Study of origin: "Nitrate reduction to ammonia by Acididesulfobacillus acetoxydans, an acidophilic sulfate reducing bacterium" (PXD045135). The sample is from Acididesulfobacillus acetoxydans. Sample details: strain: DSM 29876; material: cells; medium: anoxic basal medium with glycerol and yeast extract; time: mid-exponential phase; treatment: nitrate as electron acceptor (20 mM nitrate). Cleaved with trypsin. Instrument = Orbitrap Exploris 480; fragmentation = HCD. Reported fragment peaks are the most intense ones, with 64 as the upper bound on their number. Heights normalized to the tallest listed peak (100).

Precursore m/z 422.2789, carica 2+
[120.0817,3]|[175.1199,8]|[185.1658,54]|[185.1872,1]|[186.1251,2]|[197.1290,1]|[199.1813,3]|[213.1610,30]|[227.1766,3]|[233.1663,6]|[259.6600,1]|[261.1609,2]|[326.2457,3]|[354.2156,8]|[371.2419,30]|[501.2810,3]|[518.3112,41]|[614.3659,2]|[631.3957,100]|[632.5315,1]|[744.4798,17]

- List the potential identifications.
  VLLFPVR
Chance of being right: 99%

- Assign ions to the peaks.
  120.0817: Imm-F, 175.1199: y1, 185.1658: a2, 197.1290: int. PV, 199.1813: int. LL-CO, 213.1610: b2, 227.1766: int. LL, 233.1663: int. LF-CO, 259.6600: y4 2+, 261.1609: int. LF, 326.2457: b3, 354.2156: y3-NH3, 371.2419: y3, 501.2810: y4-NH3, 518.3112: y4, 614.3659: y5-NH3, 631.3957: y5, 744.4798: y6

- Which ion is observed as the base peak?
  m/z 631.3957 is y5: the last 5 residues (LFPVR), charge 1+.

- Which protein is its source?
  CRISPR system Cmr subunit Cmr4 (DEACI_0430, A0A8S0VYA5), residues 100 to 106.

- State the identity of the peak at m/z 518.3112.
  The peak at m/z 518.3112 is y4: the last 4 residues (FPVR), charge 1+.

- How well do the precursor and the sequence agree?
  The expected m/z is 422.2762, making the error +6.4 ppm.